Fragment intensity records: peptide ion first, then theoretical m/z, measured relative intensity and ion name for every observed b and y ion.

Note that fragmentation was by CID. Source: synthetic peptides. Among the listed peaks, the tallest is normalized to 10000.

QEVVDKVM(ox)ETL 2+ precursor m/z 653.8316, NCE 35
233.150 [2350] [y2]; 258.108 [2095] [b2]; 350.187 [241] [b6²⁺]; 357.177 [2839] [b3]; 362.192 [1412] [y3];
426.213 [321] [y7²⁺]; 456.245 [1598] [b4]; 473.239 [160] [b8²⁺]; 475.747 [1020] [y8²⁺]; 509.228 [3394] [y4];
525.281 [735] [y9²⁺]; 537.760 [1230] [b9²⁺]; 571.272 [4468] [b5]; 588.284 [10000] [b10²⁺]; 589.802 [562] [y10²⁺];
608.296 [2277] [y5]; 699.367 [379] [b6]; 736.391 [3457] [y6]; 798.436 [1677] [b7]; 851.418 [8936] [y7];
945.471 [1251] [b8]; 950.486 [6543] [y8]; 1049.555 [3496] [y9]; 1074.514 [1154] [b9]

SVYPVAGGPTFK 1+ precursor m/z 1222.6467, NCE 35
350.171 [33] [b3]; 395.229 [15] [y3]; 447.224 [22] [b4]; 492.282 [1818] [y4]; 546.292 [102] [b5];
549.303 [1821] [y5]; 606.325 [3506] [y6]; 617.329 [309] [b6]; 674.351 [74] [b7]; 677.362 [3604] [y7];
731.372 [226] [b8]; 776.430 [355] [y8]; 828.425 [120] [b9]; 873.483 [10000] [y9]; 929.473 [237] [b10];
1036.546 [4778] [y10]; 1076.541 [942] [b11]; 1135.615 [132] [y11]

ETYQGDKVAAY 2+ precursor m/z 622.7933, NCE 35
182.081 [3103] [y1]; 231.098 [282] [b2]; 253.118 [6689] [y2]; 276.163 [9] [y5²⁺]; 324.155 [1223] [y3];
362.187 [50] [y7²⁺]; 394.161 [557] [b3]; 423.224 [519] [y4]; 426.217 [479] [y8²⁺]; 461.219 [417] [b8²⁺];
496.738 [2313] [b9²⁺]; 507.748 [2524] [y9²⁺]; 522.219 [1541] [b4]; 532.256 [10000] [b10²⁺]; 551.319 [1765] [y5];
558.272 [349] [y10²⁺]; 579.241 [313] [b5]; 666.346 [909] [y6]; 694.268 [2208] [b6]; 723.367 [6255] [y7];
822.363 [764] [b7]; 851.426 [1431] [y8]; 921.431 [3311] [b8]; 992.468 [8691] [b9]; 1014.489 [1176] [y9];
1063.505 [6211] [b10]; 1115.537 [15] [y10]

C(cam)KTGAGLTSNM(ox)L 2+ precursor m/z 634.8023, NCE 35
279.137 [2512] [y2]; 288.134 [275] [b6²⁺]; 289.133 [2045] [b2]; 390.181 [1389] [b3]; 393.180 [1719] [y3];
395.200 [71] [b8²⁺]; 447.202 [749] [b4]; 480.212 [2583] [y4]; 495.737 [1160] [b10²⁺]; 518.239 [3496] [b5];
554.787 [843] [y11²⁺]; 569.255 [8916] [b11²⁺]; 575.261 [1697] [b6]; 581.260 [10000] [y5]; 688.345 [8604] [b7];
694.344 [886] [y6]; 751.365 [2996] [y7]; 789.392 [4487] [b8]; 822.403 [887] [y8]; 876.424 [1808] [b9];
879.424 [1686] [y9]; 980.472 [4990] [y10]; 990.467 [2661] [b10]; 1108.567 [79] [y11]; 1137.503 [137] [b11]

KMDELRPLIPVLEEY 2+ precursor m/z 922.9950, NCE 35
260.143 [9] [b2]; 311.124 [102] [y2]; 375.170 [188] [b3]; 435.729 [15] [b7²⁺]; 440.166 [224] [y3];
492.271 [24] [b8²⁺]; 504.212 [119] [b4]; 548.813 [189] [b9²⁺]; 553.250 [421] [y4]; 597.339 [193] [b10²⁺];
617.296 [179] [b5]; 646.873 [1013] [b11²⁺]; 652.319 [67] [y5]; 671.392 [89] [y11²⁺]; 703.415 [1871] [b12²⁺];
749.372 [5498] [y6]; 767.937 [3940] [b13²⁺]; 773.397 [1400] [b6]; 793.427 [70] [y13²⁺]; 832.458 [6685] [b14²⁺];
862.456 [478] [y7]; 870.450 [81] [b7]; 975.540 [33] [y8]; 983.534 [576] [b8]; 1072.593 [784] [y9];
1096.618 [10000] [b9]; 1193.671 [164] [b10]; 1228.694 [460] [y10]; 1292.740 [1526] [b11]; 1341.778 [522] [y11];
1405.824 [903] [b12]; 1470.820 [480] [y12]; 1534.866 [359] [b13]; 1585.847 [247] [y13]; 1663.909 [14] [b14];
1716.888 [255] [y14]

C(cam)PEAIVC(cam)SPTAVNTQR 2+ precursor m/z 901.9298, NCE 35
258.091 [39] [b2]; 303.178 [104] [y2]; 387.133 [968] [b3]; 404.225 [255] [y3]; 458.170 [2168] [b4];
487.257 [116] [y9²⁺]; 518.268 [2622] [y4]; 567.272 [119] [y10²⁺]; 571.254 [3647] [b5]; 617.337 [1356] [y5];
670.323 [3787] [b6]; 673.348 [394] [y12²⁺]; 688.374 [633] [y6]; 773.388 [1385] [y14²⁺]; 789.421 [515] [y7];
821.914 [497] [y15²⁺]; 830.354 [2549] [b7]; 886.474 [6055] [y8]; 917.386 [921] [b8]; 973.506 [5781] [y9];
1014.438 [148] [b9]; 1115.486 [570] [b10]; 1133.537 [10000] [y10]; 1186.523 [790] [b11]; 1232.605 [9121] [y11];
1285.592 [1716] [b12]; 1345.689 [1809] [y12]; 1399.634 [364] [b13]; 1416.726 [1027] [y13]; 1500.682 [143] [b14];
1545.769 [230] [y14]; 1628.741 [377] [b15]

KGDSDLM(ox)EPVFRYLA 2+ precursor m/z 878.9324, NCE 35
301.151 [923] [b3]; 366.202 [81] [y3]; 382.168 [14] [b7²⁺]; 388.183 [188] [b4]; 433.250 [134] [y7²⁺];
495.216 [49] [b9²⁺]; 503.210 [2952] [b5]; 522.303 [1686] [y4]; 544.750 [12] [b10²⁺]; 571.289 [293] [y9²⁺];
616.294 [1283] [b6]; 618.284 [97] [b11²⁺]; 669.372 [2277] [y5]; 685.345 [50] [y11²⁺]; 696.335 [2168] [b12²⁺];
728.861 [193] [y12²⁺]; 763.329 [1614] [b7]; 768.440 [506] [y6]; 777.867 [1801] [b13²⁺]; 786.374 [105] [y13²⁺];
814.885 [528] [y14²⁺]; 834.409 [8789] [b14²⁺]; 865.493 [10000] [y7]; 892.372 [1677] [b8]; 989.424 [96] [b9];
994.536 [3550] [y8]; 1088.493 [1191] [b10]; 1141.571 [2059] [y9]; 1235.561 [942] [b11]; 1254.655 [4680] [y10];
1369.682 [546] [y11]; 1391.662 [185] [b12]; 1456.714 [2085] [y12]; 1554.726 [175] [b13]; 1571.741 [364] [y13];
1628.762 [1071] [y14]

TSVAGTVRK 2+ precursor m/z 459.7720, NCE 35
147.113 [472] [y1]; 189.087 [1387] [b2]; 252.169 [291] [y4²⁺]; 288.155 [1736] [b3]; 303.214 [874] [y2];
316.198 [1028] [y6²⁺]; 359.193 [1791] [b4]; 365.732 [6494] [y7²⁺]; 402.282 [2700] [y3]; 409.248 [1982] [y8²⁺];
503.330 [2267] [y4]; 517.262 [1159] [b6]; 560.352 [7842] [y5]; 616.330 [1057] [b7]; 631.389 [10000] [y6];
730.457 [2588] [y7]; 772.431 [1296] [b8]; 817.489 [121] [y8]

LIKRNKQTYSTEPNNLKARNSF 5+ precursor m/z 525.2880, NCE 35
166.086 [13] [y1]; 171.129 [11] [b4³⁺]; 178.139 [3] [b3²⁺]; 209.143 [6] [b5³⁺]; 227.175 [92] [b2];
251.841 [3] [b6³⁺]; 253.118 [7] [y2]; 256.189 [8] [b4²⁺]; 262.135 [1] [y4²⁺]; 313.211 [3] [b5²⁺];
328.210 [12] [b8³⁺]; 355.193 [4] [y9³⁺]; 355.270 [4] [b3]; 361.701 [65] [y6²⁺]; 382.565 [1141] [b9³⁺];
387.544 [3308] [y10³⁺]; 411.575 [358] [b10³⁺]; 430.558 [94] [y11³⁺]; 441.288 [69] [b7²⁺]; 445.258 [375] [b11³⁺];
475.264 [138] [y8²⁺]; 491.811 [61] [b8²⁺]; 493.251 [117] [y13³⁺]; 511.371 [146] [b4]; 520.623 [5] [b13³⁺];
523.262 [10] [y4]; 532.286 [186] [y9²⁺]; 547.606 [86] [y14³⁺]; 573.343 [426] [b9²⁺]; 580.812 [10000] [y10²⁺];
581.288 [9814] [y15³⁺]; 594.299 [146] [y5]; 596.651 [82] [b15³⁺]; 616.859 [406] [b10²⁺]; 623.974 [65] [y16³⁺];
625.414 [28] [b5]; 634.346 [18] [b16³⁺]; 645.333 [1000] [y11²⁺]; 666.673 [18] [y17³⁺]; 667.383 [947] [b11²⁺];
677.044 [4] [b17³⁺]; 695.857 [1067] [y12²⁺]; 700.724 [19] [b18³⁺]; 722.394 [190] [y6]; 731.904 [1682] [b12²⁺];
739.373 [862] [y13²⁺]; 753.509 [9] [b6]; 756.721 [6] [y19³⁺]; 780.431 [10] [b13²⁺]; 790.772 [1] [b20³⁺];
819.782 [5] [b21³⁺]; 820.905 [12] [y14²⁺]; 835.478 [8] [y7]; 837.452 [11] [b14²⁺]; 881.568 [3] [b7];
894.474 [9] [b15²⁺]; 949.521 [8] [y8]; 982.616 [2] [b8]; 1063.564 [2] [y9]; 1145.679 [1] [b9];
1160.617 [3] [y10]

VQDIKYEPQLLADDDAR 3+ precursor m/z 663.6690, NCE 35
228.134 [598] [b2]; 246.156 [2449] [y2]; 292.674 [6] [b5²⁺]; 296.122 [33] [y5²⁺]; 331.641 [38] [y6²⁺];
343.161 [502] [b3]; 361.183 [988] [y3]; 374.205 [24] [b6²⁺]; 388.183 [531] [y7²⁺]; 438.727 [157] [b7²⁺];
444.725 [762] [y8²⁺]; 456.245 [737] [b4]; 476.210 [2502] [y4]; 487.253 [226] [b8²⁺]; 508.754 [57] [y9²⁺];
551.282 [3638] [b9²⁺]; 557.280 [2524] [y10²⁺]; 584.340 [627] [b5]; 591.237 [4780] [y5]; 607.824 [10000] [b10²⁺];
621.802 [97] [y11²⁺]; 662.274 [9] [y6]; 699.885 [3621] [b12²⁺]; 703.333 [153] [y12²⁺]; 747.404 [241] [b6];
757.398 [757] [b13²⁺]; 767.381 [410] [y13²⁺]; 775.358 [4553] [y7]; 814.912 [129] [b14²⁺]; 823.923 [662] [y14²⁺];
872.425 [1414] [b15²⁺]; 876.446 [2283] [b7]; 881.436 [5864] [y15²⁺]; 888.442 [1453] [y8]; 907.944 [362] [b16²⁺];
945.466 [185] [y16²⁺]; 973.499 [97] [b8]; 1016.501 [83] [y9]; 1101.557 [677] [b9]; 1113.553 [93] [y10];
1214.642 [368] [b10]; 1242.596 [21] [y11]

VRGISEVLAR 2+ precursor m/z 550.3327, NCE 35
175.119 [2067] [y1]; 246.156 [318] [y2]; 256.177 [1472] [b2]; 257.161 [186] [b5²⁺]; 294.179 [68] [y5²⁺];
313.198 [255] [b3]; 321.682 [36] [b6²⁺]; 359.240 [710] [y3]; 371.216 [338] [b7²⁺]; 394.237 [57] [y7²⁺];
426.282 [300] [b4]; 427.758 [343] [b8²⁺]; 458.309 [5420] [y4]; 463.277 [201] [b9²⁺]; 500.799 [941] [y9²⁺];
513.314 [633] [b5]; 587.351 [546] [y5]; 642.357 [4719] [b6]; 674.383 [3127] [y6]; 741.425 [3054] [b7];
787.467 [1068] [y7]; 844.489 [10000] [y8]; 854.509 [3472] [b8]; 925.547 [4795] [b9]; 1000.590 [127] [y9]

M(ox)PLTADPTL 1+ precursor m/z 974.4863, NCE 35
330.202 [609] [y3]; 358.180 [591] [b3]; 445.229 [390] [y4]; 459.227 [710] [b4]; 516.266 [116] [y5];
530.264 [851] [b5]; 617.314 [793] [y6]; 645.291 [10000] [b6]; 730.398 [1313] [y7]; 827.451 [445] [y8];
843.392 [2510] [b8]

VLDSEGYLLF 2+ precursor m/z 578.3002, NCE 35
166.086 [1185] [y1]; 213.160 [238] [b2]; 279.170 [1510] [y2]; 328.187 [316] [b3]; 392.254 [1547] [y3];
415.219 [410] [b4]; 544.261 [914] [b5]; 555.318 [900] [y4]; 601.283 [263] [b6]; 612.339 [837] [y5];
741.382 [282] [y6]; 764.346 [2712] [b7]; 828.414 [270] [y7]; 877.430 [3611] [b8]; 943.441 [79] [y8];
990.514 [10000] [b9]; 1056.525 [11] [y9]

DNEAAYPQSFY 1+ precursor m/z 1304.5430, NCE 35
416.182 [18] [y3]; 430.157 [20] [b4]; 501.194 [37] [b5]; 544.240 [50] [y4]; 641.293 [10000] [y5];
664.257 [317] [b6]; 761.310 [44] [b7]; 804.356 [2294] [y6]; 875.393 [451] [y7]; 889.369 [345] [b8];
946.430 [286] [y8]; 976.401 [700] [b9]; 1075.473 [159] [y9]; 1123.469 [3064] [b10]; 1189.516 [120] [y10]